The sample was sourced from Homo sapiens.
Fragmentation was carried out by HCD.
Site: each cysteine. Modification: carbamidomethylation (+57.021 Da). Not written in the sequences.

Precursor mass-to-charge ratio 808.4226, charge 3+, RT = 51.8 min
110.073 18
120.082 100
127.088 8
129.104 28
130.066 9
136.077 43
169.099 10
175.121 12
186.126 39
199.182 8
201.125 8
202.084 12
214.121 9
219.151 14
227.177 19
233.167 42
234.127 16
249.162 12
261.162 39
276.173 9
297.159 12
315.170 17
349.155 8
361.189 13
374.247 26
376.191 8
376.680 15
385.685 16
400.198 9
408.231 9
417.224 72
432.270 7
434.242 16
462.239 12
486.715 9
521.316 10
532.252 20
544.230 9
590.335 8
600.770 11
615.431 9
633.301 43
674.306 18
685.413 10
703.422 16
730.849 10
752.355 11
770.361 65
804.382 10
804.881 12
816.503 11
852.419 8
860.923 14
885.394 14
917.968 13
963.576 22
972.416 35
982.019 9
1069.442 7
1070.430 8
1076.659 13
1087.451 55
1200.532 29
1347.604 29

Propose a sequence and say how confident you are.
(+42.01)-SFKGKILFIFIDSDHTDNQR
Confidence: almost certain, 99%
Not ruled out: none

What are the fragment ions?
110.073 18 imm. H
120.082 100 imm. F
127.088 8 unassigned
129.104 28 unassigned
130.066 9 unassigned
136.077 43 unassigned
169.099 10 unassigned
175.121 12 y1
186.126 39 internal KG
199.182 8 internal IL-CO
201.125 8 unassigned
202.084 12 unassigned
214.121 9 unassigned
219.151 14 unassigned
227.177 19 internal IL
233.167 42 internal LF-CO
234.127 16 unassigned
249.162 12 unassigned
261.162 39 internal LF
276.173 9 internal FK
297.159 12 unassigned
315.170 17 unassigned
349.155 8 unassigned
361.189 13 unassigned
374.247 26 internal ILF
376.191 8 internal FID
376.680 15 y6-H2O(2+)
385.685 16 y6(2+)
400.198 9 y3-NH3
408.231 9 internal FIF
417.224 72 y3
432.270 7 unassigned
434.242 16 a4
462.239 12 b4
486.715 9 y8(2+)
521.316 10 internal LFIF
532.252 20 y4
544.230 9 y9(2+)
590.335 8 b5
600.770 11 y10(2+)
615.431 9 unassigned
633.301 43 y5
674.306 18 y11(2+)
685.413 10 b6-H2O
703.422 16 b6
730.849 10 y12(2+)
752.355 11 y6-H2O
770.361 65 y6
804.382 10 y13(2+)
804.881 12 y13(2+) 13C
816.503 11 b7
852.419 8 y14-NH3(2+)
860.923 14 y14(2+)
885.394 14 y7
917.968 13 unassigned
963.576 22 b8
972.416 35 y8
982.019 9 unassigned
1069.442 7 y9-H2O
1070.430 8 y9-NH3
1076.659 13 b9
1087.451 55 y9
1200.532 29 y10
1347.604 29 y11

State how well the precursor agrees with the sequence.
Calculated m/z: 808.4166; error: +7.4 ppm.

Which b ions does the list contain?
b4, b5, b6, b7, b8 and b9.

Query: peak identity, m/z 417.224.
That's y3 at m/z 417.224, in other words the last 3 residues (NQR), charge 1+.